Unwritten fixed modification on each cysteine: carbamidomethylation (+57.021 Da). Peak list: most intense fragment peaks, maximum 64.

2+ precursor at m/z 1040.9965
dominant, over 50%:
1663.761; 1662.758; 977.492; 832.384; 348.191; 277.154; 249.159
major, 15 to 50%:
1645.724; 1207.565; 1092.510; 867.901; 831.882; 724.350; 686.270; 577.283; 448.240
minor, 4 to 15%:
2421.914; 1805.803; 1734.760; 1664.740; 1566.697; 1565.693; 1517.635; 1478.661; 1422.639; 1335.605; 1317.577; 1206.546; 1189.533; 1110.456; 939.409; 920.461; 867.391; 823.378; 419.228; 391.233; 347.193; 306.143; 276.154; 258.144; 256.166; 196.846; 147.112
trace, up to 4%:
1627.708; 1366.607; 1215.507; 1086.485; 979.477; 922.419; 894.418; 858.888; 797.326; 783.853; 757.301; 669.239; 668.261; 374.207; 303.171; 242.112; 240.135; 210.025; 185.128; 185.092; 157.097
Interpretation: YIAAPSGSQNDGPVFETAEK (99%)
Mods: none
Elemental formula: C91H137N23O33
Monoisotopic mass: 2079.9749 Da
Share of listed intensity explained: 70%
Protein match: MGS-like domain-containing protein (SMACR_05730, A0A8S8ZBR0)
Protein positions: 560-579
Species: Sordaria macrospora
Precursor neutral mass: 2079.978 Da
Assigned peaks: 147.11 y1; 157.10 internal PS-28; 185.09 internal PS; 185.13 internal IA; 240.14 internal AAP; 242.11 internal PSG; 249.16 a2; 256.17 internal IAA; 258.14 y2-18; 276.15 y2; 277.15 b2; 347.19 y3; 348.19 b3; 391.23 a4; 419.23 b4; 448.24 y4; 577.28 y5; 724.35 y6; 823.38 y16-17(2+); 831.88 y16(2+); 858.89 y17-17(2+); 867.39 y17(2+); 920.46 y8; 977.49 y9; 1086.49 b11-18; 1092.51 y10; 1189.53 y11-17; 1478.66 y14; 1565.69 y15; 1566.70 y15 isotope; 1645.72 y16-17; 1662.76 y16; 1663.76 y16 isotope

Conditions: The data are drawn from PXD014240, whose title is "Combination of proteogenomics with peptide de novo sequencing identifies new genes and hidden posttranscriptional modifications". The specimen is from Sordaria macrospora. Experimental condition: strain: R19027 (wild type); genotype: wild type; genome: PRJNA391581; material: mycelium; time: 7 days; medium: BMM liquid medium; method: trypsin digestion, pH 8. The digestion used trypsin.